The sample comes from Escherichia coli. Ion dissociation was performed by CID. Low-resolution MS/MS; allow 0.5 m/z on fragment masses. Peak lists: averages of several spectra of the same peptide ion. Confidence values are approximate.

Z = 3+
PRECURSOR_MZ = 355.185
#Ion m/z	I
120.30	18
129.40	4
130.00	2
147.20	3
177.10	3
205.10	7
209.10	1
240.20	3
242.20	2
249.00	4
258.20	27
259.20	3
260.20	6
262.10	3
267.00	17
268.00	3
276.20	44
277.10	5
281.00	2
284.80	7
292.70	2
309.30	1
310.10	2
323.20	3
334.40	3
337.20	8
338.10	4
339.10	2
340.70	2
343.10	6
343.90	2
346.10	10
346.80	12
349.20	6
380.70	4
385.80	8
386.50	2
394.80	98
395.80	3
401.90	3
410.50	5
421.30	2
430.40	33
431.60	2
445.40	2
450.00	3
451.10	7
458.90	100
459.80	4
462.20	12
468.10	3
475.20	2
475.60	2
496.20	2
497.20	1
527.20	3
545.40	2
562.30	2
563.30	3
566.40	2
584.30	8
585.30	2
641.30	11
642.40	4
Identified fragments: 147.20 y1 +K | 276.20 y2 +E | 401.90 y7^2 | 430.40 y8^2 +G | 458.90 y9^2 +G | 205.10 b2 +FG | 262.10 b3 +G | 337.20 b7^2 | 394.80 b8^2 +D | 258.20 y2-H2O | 385.80 b8-H2O^2 | 177.10 a2
Top hit: FGGPSVKDEK (99%)
Mods: none | Elemental formula: C47H74N12O16 | Theoretical neutral mass: 1062.5346 Da | Matched intensity: 60% | Source protein: Histidine-binding periplasmic protein (hisJ, P0AEU0) | Residues: 202-211